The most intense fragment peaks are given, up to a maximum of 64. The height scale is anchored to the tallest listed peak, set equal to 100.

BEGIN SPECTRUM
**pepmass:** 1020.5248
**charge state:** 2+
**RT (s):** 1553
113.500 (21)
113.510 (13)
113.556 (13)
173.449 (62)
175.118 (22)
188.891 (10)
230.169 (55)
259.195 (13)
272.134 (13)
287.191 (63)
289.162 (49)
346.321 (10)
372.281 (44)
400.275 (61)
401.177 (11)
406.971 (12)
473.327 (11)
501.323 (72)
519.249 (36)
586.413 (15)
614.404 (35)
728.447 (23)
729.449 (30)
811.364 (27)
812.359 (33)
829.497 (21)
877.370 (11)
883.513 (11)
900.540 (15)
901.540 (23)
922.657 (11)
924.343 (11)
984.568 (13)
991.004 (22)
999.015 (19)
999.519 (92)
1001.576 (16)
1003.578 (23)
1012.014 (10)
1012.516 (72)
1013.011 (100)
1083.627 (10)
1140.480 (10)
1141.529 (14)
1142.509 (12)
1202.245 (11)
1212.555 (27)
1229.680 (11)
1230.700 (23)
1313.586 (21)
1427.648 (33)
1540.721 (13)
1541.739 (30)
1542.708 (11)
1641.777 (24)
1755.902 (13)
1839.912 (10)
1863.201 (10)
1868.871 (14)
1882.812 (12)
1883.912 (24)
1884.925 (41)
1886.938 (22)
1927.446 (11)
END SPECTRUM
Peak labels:
- y1 +R, 175.12
- y2 +N, 289.16
- y4 +TE, 519.25
- y6 +YE, 811.36
- b1 +[TMT6plex]-G, 287.19
- b2 +I, 400.28
- b3 +T, 501.32
- b4 +I, 614.40
- b5 +N, 728.45
- b6 +T, 829.50
- b7 +A, 900.54
- b8 +T, 1001.58
- b10 +VE, 1229.68
- y2-NH3, 272.13
- y3-NH3, 401.18
- b7-NH3, 883.51
- b8-NH3, 984.57
- b9-NH3, 1083.63
- a1, 259.20
- a2, 372.28
- a3, 473.33
- a4, 586.41
- precursor-NH3²⁺, 1012.01
- intact tag, 230.17
Peptide call: [TMT6plex]-GITINTATVEYETENR (confidence 0.99)
Mass error: -1.2 ppm; Matched intensity: 40%; Bond coverage: 12 of 15; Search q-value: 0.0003; Precursor neutral mass: 2039.035 Da

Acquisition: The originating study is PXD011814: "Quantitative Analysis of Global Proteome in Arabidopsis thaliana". The specimen is from Arabidopsis thaliana. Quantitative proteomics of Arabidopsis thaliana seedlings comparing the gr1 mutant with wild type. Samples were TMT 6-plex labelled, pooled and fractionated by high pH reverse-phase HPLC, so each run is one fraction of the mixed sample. Sample conditions: material: seedling. Proteins were cut into peptides with trypsin. How were the spectra acquired? On Q Exactive, using HCD.